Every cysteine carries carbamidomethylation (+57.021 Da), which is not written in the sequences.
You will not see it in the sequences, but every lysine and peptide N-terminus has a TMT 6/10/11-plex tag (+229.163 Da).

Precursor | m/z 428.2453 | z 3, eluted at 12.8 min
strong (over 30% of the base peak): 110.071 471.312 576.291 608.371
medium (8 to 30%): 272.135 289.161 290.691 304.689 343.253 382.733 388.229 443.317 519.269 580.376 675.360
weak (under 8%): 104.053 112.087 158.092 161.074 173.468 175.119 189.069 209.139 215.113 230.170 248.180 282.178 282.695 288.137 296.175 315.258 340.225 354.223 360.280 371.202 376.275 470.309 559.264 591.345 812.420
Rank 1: LQHVGMVGGR (secure, 99%)
Modified residues: only the fixed ones | Chemical formula: C52[13C]4H96N17[15N]O14S | Monoisotopic mass: 1281.7179 Da | Precursor error: -3.0 ppm | Backbone bonds with an ion: 8 of 9 | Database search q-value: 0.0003 | Measured neutral mass: 1281.714 Da
Ions assigned: y(1) at 175.119; y(3) at 289.161; y(4) at 388.229; y(5) at 519.269; y(6) at 576.291; y(7) at 675.360; y(8) at 812.420; b(1) at 343.253; b(2) at 471.312; b(3) at 608.371; b(3) 2+ at 304.689; b(4) 2+ at 354.223; b(5) 2+ at 382.733; y(1)-NH3 at 158.092; y(2)-NH3 at 215.113; y(3)-NH3 at 272.135; y(4)-NH3 at 371.202; y(6)-NH3 at 559.264; b(3)-NH3 at 591.345; b(3)-NH3 2+ at 296.175; a(1) at 315.258; a(2) at 443.317; a(3) at 580.376; int GM-CO at 161.074; int GM at 189.069; int VGM at 288.137; imm(M) at 104.053; imm(H) at 110.071; imm(R-NH3) at 112.087; intact tag at 230.170

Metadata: Organism: Thermochaetoides thermophila. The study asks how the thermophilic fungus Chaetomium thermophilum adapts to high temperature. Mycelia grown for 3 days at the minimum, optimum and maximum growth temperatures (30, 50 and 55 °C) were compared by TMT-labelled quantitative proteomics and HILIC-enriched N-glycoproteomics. Recorded for this sample: strain: CGMCC 3.17990; material: mycelium; medium: CCM medium; time: 3 days growth; temperature: 30, 50 and 55 °C mixed in one TMT set; fraction: 11. The digesting enzyme was trypsin. The peptide ions were fragmented by HCD; the mass spectrometer was Q Exactive Plus.